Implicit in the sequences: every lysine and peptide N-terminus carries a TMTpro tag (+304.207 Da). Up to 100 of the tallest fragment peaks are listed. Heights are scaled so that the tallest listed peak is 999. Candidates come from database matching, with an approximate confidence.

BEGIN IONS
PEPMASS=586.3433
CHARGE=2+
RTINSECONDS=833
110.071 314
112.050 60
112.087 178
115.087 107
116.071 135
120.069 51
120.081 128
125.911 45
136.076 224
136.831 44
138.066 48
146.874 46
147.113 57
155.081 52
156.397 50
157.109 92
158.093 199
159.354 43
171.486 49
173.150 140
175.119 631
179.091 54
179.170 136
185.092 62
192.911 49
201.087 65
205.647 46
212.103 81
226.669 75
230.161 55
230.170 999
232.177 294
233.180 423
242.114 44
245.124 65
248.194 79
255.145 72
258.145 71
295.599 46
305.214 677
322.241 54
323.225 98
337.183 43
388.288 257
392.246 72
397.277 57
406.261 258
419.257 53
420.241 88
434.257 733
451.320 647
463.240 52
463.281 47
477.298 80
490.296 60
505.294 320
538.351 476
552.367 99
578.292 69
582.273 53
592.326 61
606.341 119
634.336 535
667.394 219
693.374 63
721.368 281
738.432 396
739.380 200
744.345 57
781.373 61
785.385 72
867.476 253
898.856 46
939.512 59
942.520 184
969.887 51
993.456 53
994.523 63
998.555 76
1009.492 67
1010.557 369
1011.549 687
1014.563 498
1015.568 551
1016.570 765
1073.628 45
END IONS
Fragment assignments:
110.07	Imm-H
112.09	Imm-R-17
157.11	y(1)-18
158.09	y(1)-17
175.12	y(1)
305.21	tag ion
406.26	a(1)
434.26	b(1)
477.30	a(2)
505.29	b(2)
538.35	y(4)
606.34	a(3)
634.34	b(3)
667.39	y(5)
738.43	y(6)
Proposed sequence: EAELHIR [90%]
Modifications: only the fixed ones
Calculated monoisotopic mass: 1170.6682 Da
Error: +3.3 ppm
Intensity explained: 34%
Bonds covered: 4 of 6
Organism: Homo sapiens
Precursor neutral mass: 1170.672 Da

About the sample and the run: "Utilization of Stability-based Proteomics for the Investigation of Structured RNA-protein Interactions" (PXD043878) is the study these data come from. Sample: Homo sapiens. Recorded for this sample: strain: LNCaP; material: nuclear lysate. The proteins were cleaved with trypsin. The measurements used Orbitrap Exploris 480 as the mass spectrometer and HCD for fragmentation.